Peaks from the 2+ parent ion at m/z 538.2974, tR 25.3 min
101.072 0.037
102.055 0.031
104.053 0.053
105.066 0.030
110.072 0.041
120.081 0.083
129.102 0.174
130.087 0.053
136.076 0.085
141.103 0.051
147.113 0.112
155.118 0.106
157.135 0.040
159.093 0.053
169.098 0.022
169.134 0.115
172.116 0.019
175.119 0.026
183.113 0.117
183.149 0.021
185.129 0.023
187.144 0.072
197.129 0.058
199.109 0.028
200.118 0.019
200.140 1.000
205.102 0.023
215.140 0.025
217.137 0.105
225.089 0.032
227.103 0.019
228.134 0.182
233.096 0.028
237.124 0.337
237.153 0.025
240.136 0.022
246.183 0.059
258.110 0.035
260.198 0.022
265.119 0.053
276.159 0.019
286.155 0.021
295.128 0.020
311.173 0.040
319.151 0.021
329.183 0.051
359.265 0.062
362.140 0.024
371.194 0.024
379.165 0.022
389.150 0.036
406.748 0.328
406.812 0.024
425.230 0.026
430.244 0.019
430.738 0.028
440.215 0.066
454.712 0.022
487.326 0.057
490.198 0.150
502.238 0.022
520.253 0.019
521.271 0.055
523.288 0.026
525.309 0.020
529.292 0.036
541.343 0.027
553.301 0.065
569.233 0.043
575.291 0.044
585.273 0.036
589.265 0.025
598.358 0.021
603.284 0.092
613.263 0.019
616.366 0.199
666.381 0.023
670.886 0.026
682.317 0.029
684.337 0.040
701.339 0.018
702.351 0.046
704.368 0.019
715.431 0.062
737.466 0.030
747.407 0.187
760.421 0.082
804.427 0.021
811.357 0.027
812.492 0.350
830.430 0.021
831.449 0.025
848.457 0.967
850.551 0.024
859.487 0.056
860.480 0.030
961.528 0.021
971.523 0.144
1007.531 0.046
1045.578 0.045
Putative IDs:
1. NITMEQIVK - 99%
Molecular formula: C46H82N12O15S; Calculated monoisotopic mass: 1074.5743 Da; Intensity explained: 51%; Backbone bonds with an ion: 8 of 8; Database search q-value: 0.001; Protein: Large ribosomal subunit protein uL11 (rpl11, P62445); Location: 97-105; Cleavage: one end was not made by the enzyme; Residues whose order the peaks leave open: none
Annotation: immonium Q at 101.072, immonium E at 102.055, immonium M at 104.053, y1-H2O at 129.102, y1-NH3 at 130.087, y1 at 147.113, int. IT-CO at 187.144, int. IT-H2O at 197.129, a2 at 200.140, int. TM-CO at 205.102, int. IT at 215.140, b2 at 228.134, int. TM at 233.096, y2 at 246.183, int. EQ at 258.110, b3-H2O at 311.173, b3 at 329.183, y3 at 359.265, int. TME at 362.140, int. EQI at 371.194, int. MEQ at 389.150, y4 at 487.326, int. TMEQ at 490.198, prec-H2O 2+ at 529.292, b5 at 589.265, y5-H2O at 598.358, y5 at 616.366, y6 at 747.407, y7 at 848.457, y8 at 961.528

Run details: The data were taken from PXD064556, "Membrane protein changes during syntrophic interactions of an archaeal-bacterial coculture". Organisms in this study: Nitratidesulfovibrio vulgaris str. Hildenborough and Methanococcus maripaludis S2. The sample: treatment: monoculture; material: whole cells; medium: CCMA medium, anaerobic, 37 °C; time: stationary phase. The protease here was trypsin. MS instrument: Orbitrap Exploris 480 | fragmentation: HCD.